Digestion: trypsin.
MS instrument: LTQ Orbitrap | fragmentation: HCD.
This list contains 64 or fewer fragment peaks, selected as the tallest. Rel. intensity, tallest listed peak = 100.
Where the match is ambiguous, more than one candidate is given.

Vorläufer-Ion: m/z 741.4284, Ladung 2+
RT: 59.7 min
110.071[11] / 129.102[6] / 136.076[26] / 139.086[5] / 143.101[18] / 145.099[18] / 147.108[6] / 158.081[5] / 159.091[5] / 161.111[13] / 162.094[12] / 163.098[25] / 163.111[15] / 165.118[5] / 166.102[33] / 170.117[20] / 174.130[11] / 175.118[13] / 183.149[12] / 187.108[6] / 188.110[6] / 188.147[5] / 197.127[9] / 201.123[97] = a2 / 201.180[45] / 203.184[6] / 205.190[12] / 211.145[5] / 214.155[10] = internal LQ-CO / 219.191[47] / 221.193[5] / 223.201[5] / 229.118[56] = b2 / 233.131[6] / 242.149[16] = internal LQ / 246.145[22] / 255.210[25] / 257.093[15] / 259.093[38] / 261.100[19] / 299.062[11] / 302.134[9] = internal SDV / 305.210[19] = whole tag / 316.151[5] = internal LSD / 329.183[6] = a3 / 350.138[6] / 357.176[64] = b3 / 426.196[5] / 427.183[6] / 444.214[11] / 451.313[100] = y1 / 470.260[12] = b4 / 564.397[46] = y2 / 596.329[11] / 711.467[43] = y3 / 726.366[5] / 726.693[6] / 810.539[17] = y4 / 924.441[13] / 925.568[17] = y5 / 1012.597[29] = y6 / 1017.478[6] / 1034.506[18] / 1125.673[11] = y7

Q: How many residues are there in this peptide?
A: The peptide is 10 residues long.

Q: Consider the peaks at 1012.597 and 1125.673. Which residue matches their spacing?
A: The interval measures 113.076 and matches leucine or isoleucine (L/I), residue mass 113.084.

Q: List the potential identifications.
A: DLQLSDVFLK(+304.21)
Match probability: 99%

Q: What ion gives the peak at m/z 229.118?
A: The peak at m/z 229.118 belongs to b2, i.e. the first 2 residues (DL), charge 1+.

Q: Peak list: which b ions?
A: b2, b3 and b4.

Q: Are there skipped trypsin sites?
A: No missed sites.